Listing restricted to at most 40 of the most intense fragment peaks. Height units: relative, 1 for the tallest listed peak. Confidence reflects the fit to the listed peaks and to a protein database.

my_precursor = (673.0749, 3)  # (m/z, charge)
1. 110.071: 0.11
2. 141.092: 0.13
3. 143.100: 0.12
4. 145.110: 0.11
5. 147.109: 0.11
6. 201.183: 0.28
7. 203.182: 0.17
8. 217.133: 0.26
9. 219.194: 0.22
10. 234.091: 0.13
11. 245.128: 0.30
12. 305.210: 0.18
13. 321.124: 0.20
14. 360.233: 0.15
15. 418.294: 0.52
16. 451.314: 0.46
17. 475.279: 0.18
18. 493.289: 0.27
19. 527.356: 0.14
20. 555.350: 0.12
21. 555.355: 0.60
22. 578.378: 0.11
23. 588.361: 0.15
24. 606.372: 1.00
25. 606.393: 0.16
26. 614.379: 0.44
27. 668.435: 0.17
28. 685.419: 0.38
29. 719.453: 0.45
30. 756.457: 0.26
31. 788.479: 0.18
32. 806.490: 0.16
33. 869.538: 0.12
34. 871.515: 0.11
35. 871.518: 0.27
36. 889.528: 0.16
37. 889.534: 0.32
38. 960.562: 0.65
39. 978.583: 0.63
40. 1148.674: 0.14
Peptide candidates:
  (itraq8)-STLISTAVALAAYK(itraq8): very strong
Error: -2.6 ppm
Intensity explained: 56%
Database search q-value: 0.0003
Measured neutral mass: 2016.203 Da
Assignments: y1 at 451.314 | y2 at 614.379 | y3 at 685.419 | y4 at 756.457 | y5 at 869.538 | b2 at 493.289 | b3 at 606.372 | b4 at 719.453 | b5 at 806.490 | b7 at 978.583 | b9 at 1148.674 | b2-H2O at 475.279 | b3-H2O at 588.361 | b5-H2O at 788.479 | b6-H2O at 889.528 | b7-H2O at 960.562 | a3 at 578.378 | cleaved tag at 305.210

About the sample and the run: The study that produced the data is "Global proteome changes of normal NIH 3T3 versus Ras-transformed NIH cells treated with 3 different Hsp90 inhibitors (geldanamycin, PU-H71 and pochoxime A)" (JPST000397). organism=Mus musculus. Sample details: material: cultured fibroblast cells; time: 24 h treatment; medium: DMEM with 10% fetal bovine serum; mixed in run: normal NIH-3T3 and Ras-transformed NIH-3T3 cells treated with vehicle (DMSO), geldanamycin, PU-H71 or pochoxime A. Proteins were subjected to digestion with trypsin. Spectra were acquired on TripleTOF 5600.